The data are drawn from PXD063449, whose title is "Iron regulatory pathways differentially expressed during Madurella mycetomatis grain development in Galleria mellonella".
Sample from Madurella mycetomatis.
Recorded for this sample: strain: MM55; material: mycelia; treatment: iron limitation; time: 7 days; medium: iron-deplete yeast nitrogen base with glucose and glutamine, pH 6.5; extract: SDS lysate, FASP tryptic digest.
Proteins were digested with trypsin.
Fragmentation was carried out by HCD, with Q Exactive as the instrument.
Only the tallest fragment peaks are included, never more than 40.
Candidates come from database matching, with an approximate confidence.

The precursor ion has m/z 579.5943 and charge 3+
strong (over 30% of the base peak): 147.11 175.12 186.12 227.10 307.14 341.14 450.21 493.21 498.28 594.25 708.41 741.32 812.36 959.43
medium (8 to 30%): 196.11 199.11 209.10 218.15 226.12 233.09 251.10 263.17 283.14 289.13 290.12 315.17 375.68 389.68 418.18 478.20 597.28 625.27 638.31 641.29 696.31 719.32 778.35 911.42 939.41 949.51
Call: DGKPENHFAFTGEC[+57.0215]K, 0.99
Formula: C75H109N21O25S | Theoretical neutral mass: 1735.7624 Da | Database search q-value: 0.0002 | Precursor neutral mass: 1735.761 Da | Cleavage: one end was not made by the enzyme | Residues whose order the peaks leave open: D1-N6, G12-E13
Fragment matches:
147.11 → y1
186.12 → internal GK
199.11 → internal PE-CO
227.10 → internal PE
283.14 → b3-H2O
289.13 → y2-H2O
290.12 → y2-NH3
307.14 → y2
341.14 → internal PEN
389.68 → b7²⁺
418.18 → y3-H2O
478.20 → internal PENH
493.21 → y4
594.25 → y5
625.27 → internal PENHF
641.29 → b6
696.31 → internal PENHFA
741.32 → y6
778.35 → b7
812.36 → y7
959.43 → y8